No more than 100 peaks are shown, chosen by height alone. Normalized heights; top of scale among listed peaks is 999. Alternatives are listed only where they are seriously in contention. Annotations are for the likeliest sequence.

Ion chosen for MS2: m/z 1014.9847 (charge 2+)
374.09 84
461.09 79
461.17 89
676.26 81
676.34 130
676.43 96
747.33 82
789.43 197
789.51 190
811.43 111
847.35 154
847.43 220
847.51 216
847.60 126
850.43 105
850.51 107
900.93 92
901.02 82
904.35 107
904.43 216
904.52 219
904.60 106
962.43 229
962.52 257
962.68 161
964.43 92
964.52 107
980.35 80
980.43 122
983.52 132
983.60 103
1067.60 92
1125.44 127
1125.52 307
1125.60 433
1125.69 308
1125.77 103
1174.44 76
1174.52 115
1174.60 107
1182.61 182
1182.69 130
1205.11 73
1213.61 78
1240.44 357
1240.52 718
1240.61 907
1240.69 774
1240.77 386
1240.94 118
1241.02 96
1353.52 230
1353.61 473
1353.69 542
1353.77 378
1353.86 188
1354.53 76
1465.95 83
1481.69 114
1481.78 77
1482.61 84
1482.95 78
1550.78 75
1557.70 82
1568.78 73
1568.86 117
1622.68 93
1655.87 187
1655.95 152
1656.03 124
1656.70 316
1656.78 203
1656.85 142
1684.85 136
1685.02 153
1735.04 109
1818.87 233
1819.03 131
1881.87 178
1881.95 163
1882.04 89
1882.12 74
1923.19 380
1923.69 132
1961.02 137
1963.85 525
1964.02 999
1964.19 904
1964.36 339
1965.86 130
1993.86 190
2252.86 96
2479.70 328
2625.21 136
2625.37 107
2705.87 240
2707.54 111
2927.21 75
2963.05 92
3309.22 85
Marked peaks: y7 at 847.43, y8 +D at 962.52, y9 +Y at 1125.60, y10 +D at 1240.61, y11 +L at 1353.69, y12 +Q at 1481.69, y13 +S at 1568.86, y14 +S at 1655.87, y15 +Y at 1818.87, b3 +PIY at 374.09, b4 +S at 461.17, b6 +SQ at 676.34, b7 +L at 789.43, b8 +D at 904.52, b9 +Y at 1067.60, b10 +D at 1182.61, b14 at 1656.70, y13-H2O at 1550.78, y15-H2O^2 at 900.93
Call: PIYSSQLDYDC[Carbamidomethyl]ANELIK (0.99)
Elemental formula: C89H137N21O31S; Calculated mass: 2027.9510 Da; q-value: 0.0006; Neutral mass: 2027.955 Da

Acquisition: Organisms in this study: Mycoplasmoides genitalium G37 and Mycoplasma mycoides subsp. capri str. GM12. Sample conditions: strain: JCVI-Syn3A; material: membrane-enriched cell fraction; genotype: synthetic minimal genome; medium: SP4 medium with 3 mg/mL maltose; time: stationary phase; extract: trypsin/Lys-C digest, C18 cleanup. The peptides come from proteins digested with trypsin. The mass spectrometer was LTQ Orbitrap Velos Pro. Fragments were measured at unit resolution, so match them within 0.5 m/z.